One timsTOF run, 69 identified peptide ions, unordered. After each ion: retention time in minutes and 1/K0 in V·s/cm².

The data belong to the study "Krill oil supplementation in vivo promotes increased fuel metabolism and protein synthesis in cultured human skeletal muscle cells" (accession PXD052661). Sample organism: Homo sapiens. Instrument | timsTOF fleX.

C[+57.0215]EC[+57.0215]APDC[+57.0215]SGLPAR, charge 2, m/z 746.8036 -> 1/K0 0.888, RT 13.9 min
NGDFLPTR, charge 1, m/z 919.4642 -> 1/K0 1.251, RT 17.8 min
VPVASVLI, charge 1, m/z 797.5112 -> 1/K0 1.174, RT 40.5 min
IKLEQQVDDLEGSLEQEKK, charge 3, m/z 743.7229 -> 1/K0 0.917, RT 28.4 min
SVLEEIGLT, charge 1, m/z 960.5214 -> 1/K0 1.274, RT 42.4 min
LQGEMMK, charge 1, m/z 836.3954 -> 1/K0 1.212, RT 9.9 min
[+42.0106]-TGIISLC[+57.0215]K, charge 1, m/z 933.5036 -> 1/K0 1.272, RT 21.2 min
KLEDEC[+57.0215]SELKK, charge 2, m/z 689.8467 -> 1/K0 0.894, RT 8.1 min
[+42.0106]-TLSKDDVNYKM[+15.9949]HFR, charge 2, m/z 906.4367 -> 1/K0 1.015, RT 30.9 min
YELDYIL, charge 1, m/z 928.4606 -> 1/K0 1.270, RT 46.4 min
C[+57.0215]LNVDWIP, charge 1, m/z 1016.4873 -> 1/K0 1.273, RT 46.5 min
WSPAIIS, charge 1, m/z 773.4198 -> 1/K0 1.164, RT 33.0 min
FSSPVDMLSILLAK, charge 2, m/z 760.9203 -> 1/K0 0.920, RT 61.0 min
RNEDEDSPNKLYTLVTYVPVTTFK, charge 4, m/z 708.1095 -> 1/K0 0.889, RT 43.5 min
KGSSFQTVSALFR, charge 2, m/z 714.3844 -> 1/K0 0.925, RT 28.3 min
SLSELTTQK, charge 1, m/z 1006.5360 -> 1/K0 1.272, RT 13.4 min
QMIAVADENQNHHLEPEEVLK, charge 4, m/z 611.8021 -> 1/K0 0.864, RT 25.0 min
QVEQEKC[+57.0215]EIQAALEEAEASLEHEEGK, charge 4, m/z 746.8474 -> 1/K0 0.880, RT 43.6 min
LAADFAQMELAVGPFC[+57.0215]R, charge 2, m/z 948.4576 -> 1/K0 1.031, RT 48.4 min
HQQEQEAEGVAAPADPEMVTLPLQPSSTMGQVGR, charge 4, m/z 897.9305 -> 1/K0 1.047, RT 38.7 min
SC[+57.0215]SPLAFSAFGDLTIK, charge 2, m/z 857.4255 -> 1/K0 0.990, RT 48.4 min
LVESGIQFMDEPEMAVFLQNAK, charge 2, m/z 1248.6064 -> 1/K0 1.175, RT 54.3 min
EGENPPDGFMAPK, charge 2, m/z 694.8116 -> 1/K0 0.892, RT 20.8 min
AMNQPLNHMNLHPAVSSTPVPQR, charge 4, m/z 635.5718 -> 1/K0 0.891, RT 23.6 min
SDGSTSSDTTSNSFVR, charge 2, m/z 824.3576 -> 1/K0 0.933, RT 12.8 min
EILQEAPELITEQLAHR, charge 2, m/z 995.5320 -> 1/K0 1.158, RT 41.7 min
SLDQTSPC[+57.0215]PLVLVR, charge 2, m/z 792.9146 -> 1/K0 0.954, RT 33.2 min
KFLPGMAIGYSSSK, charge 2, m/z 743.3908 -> 1/K0 0.930, RT 25.0 min
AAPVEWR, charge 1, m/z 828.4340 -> 1/K0 1.201, RT 14.9 min
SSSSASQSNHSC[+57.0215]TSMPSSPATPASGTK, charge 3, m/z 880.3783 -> 1/K0 0.858, RT 11.0 min
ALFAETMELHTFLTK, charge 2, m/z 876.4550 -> 1/K0 1.062, RT 41.9 min
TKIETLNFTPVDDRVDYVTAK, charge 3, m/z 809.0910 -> 1/K0 0.899, RT 30.0 min
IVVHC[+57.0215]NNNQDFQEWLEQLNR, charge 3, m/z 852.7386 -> 1/K0 0.866, RT 39.6 min
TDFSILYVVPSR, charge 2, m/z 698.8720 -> 1/K0 0.909, RT 44.4 min
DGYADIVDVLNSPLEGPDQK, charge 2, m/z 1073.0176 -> 1/K0 1.066, RT 51.5 min
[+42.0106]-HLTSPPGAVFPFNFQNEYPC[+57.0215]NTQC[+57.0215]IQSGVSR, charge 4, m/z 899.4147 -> 1/K0 1.008, RT 30.9 min
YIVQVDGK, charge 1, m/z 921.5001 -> 1/K0 1.275, RT 16.0 min
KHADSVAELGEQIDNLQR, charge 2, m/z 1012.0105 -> 1/K0 1.067, RT 24.4 min
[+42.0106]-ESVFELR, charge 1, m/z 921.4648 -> 1/K0 1.265, RT 22.9 min
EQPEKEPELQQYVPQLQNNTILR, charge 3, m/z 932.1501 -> 1/K0 0.903, RT 37.1 min
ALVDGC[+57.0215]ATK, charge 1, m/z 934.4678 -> 1/K0 1.264, RT 9.7 min
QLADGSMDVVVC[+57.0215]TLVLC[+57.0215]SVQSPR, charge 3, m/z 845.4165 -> 1/K0 0.982, RT 54.3 min
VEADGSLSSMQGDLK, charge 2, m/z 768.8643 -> 1/K0 0.930, RT 22.7 min
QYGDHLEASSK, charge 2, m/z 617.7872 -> 1/K0 0.858, RT 8.0 min
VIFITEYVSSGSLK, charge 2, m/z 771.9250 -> 1/K0 1.008, RT 40.1 min
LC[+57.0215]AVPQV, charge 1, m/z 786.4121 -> 1/K0 1.158, RT 26.0 min
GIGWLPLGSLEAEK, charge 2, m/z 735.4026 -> 1/K0 0.923, RT 46.4 min
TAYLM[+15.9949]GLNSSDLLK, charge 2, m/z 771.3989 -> 1/K0 0.954, RT 34.4 min
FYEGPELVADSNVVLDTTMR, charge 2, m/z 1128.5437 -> 1/K0 1.130, RT 45.5 min
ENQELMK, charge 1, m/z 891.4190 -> 1/K0 1.242, RT 8.6 min
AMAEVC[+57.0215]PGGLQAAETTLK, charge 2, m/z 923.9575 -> 1/K0 1.029, RT 29.7 min
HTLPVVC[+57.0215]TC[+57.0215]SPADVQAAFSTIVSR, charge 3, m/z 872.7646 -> 1/K0 0.898, RT 43.6 min
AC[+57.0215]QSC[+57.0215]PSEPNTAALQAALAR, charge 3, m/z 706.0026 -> 1/K0 0.886, RT 29.1 min
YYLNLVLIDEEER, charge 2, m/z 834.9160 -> 1/K0 0.982, RT 43.9 min
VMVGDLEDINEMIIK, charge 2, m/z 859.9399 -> 1/K0 1.000, RT 47.5 min
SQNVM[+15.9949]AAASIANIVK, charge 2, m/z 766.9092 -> 1/K0 0.945, RT 28.7 min
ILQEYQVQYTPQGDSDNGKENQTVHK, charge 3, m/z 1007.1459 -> 1/K0 0.955, RT 18.3 min
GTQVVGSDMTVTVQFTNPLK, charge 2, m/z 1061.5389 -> 1/K0 1.126, RT 43.6 min
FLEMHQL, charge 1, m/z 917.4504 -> 1/K0 1.274, RT 26.9 min
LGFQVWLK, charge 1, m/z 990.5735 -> 1/K0 1.277, RT 37.9 min
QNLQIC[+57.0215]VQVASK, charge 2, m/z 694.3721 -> 1/K0 0.903, RT 24.5 min
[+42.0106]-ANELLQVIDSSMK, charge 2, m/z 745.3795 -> 1/K0 0.969, RT 43.7 min
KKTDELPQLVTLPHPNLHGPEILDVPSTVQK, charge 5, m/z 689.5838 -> 1/K0 0.926, RT 38.5 min
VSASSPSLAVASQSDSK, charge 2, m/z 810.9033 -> 1/K0 0.968, RT 16.8 min
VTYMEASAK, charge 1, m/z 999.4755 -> 1/K0 1.273, RT 10.8 min
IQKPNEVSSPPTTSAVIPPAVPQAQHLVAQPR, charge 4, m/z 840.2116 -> 1/K0 0.986, RT 30.2 min
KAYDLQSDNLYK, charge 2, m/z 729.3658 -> 1/K0 0.933, RT 16.5 min
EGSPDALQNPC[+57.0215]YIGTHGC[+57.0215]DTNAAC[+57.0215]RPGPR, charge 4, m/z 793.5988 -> 1/K0 0.908, RT 19.3 min
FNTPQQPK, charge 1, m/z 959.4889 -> 1/K0 1.266, RT 9.9 min